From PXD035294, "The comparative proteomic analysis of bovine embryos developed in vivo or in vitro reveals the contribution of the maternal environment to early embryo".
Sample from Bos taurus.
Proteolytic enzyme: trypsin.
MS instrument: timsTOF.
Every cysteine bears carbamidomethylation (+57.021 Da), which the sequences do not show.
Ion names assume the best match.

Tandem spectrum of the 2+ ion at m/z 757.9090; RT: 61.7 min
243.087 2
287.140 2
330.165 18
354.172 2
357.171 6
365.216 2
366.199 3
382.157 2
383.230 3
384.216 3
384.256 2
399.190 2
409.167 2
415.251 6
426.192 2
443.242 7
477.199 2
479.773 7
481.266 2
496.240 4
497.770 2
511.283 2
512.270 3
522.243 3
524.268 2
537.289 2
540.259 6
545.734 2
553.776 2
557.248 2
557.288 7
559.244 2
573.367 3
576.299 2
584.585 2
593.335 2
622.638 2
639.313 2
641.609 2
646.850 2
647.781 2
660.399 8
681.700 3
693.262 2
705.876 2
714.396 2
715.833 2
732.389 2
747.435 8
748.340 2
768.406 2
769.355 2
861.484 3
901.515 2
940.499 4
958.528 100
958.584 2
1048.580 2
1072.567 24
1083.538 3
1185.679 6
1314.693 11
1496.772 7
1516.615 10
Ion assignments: y5 at 573.367; y6 at 660.399; y7 at 747.435; y8 at 861.484; y9 at 958.528; y9++ at 479.773; y10 at 1072.567; y11 at 1185.679; y11++ at 593.335; y12 at 1314.693; y13++ at 714.396; b3 at 330.165; b4 at 443.242; b5 at 557.288; y3-NH3 at 384.256; y7-H2O++ at 365.216; y13-NH3++ at 705.876; b5-NH3 at 540.259; a4 at 415.251
Sequence: SLELNPNSSTALLR
How sure: 99%
Close rivals: none found
Modifications: none; Elemental formula: C64H111N19O23; Theoretical neutral mass: 1513.8100 Da; Bonds covered: 9 of 13; Organism: Bos taurus; Neutral mass: 1513.803 Da; Stretches of unproven order: T10-R14